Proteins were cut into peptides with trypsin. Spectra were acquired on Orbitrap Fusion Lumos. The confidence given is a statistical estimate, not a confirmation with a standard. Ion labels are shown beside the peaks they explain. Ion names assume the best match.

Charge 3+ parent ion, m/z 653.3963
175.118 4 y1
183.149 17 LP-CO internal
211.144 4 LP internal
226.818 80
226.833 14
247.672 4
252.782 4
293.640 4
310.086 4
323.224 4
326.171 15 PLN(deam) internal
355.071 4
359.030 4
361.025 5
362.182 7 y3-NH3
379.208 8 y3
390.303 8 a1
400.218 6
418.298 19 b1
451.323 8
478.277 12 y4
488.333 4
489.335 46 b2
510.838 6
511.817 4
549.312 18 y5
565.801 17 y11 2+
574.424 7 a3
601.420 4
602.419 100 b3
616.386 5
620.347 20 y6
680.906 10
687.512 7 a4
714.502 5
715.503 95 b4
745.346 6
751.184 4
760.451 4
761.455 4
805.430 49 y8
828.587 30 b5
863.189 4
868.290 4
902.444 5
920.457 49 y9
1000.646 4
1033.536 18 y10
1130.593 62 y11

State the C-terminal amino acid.
Residue: arginine (R).

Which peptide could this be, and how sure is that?
(tmtpro)-IALLLPLN(deam)GQAAVFGR [almost certain, 99%]

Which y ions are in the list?
y1, y3, y4, y5, y6, y8, y9, y10 and y11.

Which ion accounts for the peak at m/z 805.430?
At m/z 805.430 the ion is y8, which denotes the last 8 residues (GQAAVFGR), charge 1+.

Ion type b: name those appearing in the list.
b1, b2, b3, b4 and b5.